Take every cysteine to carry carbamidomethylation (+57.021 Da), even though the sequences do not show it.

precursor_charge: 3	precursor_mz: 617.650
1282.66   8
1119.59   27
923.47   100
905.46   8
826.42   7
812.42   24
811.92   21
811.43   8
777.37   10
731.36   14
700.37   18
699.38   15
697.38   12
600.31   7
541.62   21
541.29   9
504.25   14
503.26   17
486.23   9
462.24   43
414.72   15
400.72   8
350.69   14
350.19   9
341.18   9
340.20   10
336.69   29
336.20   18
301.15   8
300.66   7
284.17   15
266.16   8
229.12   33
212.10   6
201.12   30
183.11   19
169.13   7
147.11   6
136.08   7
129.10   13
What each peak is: y1 +K at 147.11, y2 +H at 284.17, y5 +NWL at 697.38, y6 +E at 826.42, y7 +P at 923.47, y7 2+ at 462.24, y9 +PV at 1119.59, y10 +Y at 1282.66, y13 2+ +PN(deam)K at 811.92, y13 3+ at 541.62, b2 +LD at 229.12, y1-H2O at 129.10, y2-H2O at 266.16, y7-H2O at 905.46, y8-NH3 2+ at 503.26, a2 at 201.12, int. PN(deam)K at 341.18, int. PENWLH at 777.37, imm(Y) at 136.08, y13 2+ M+1 at 812.42
Likeliest peptide: LDPN(deam)KYPVPENWLHK 60% or LDPNKYPVPENWLHK via the M+1 peak 35%
The extra dalton could be deamidation or an isotope peak.
Species: Homo sapiens
Precursor neutral mass: 1849.928 Da

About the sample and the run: Biological source: Homo sapiens. Proteins were subjected to digestion with trypsin. Fragmentation mode: HCD.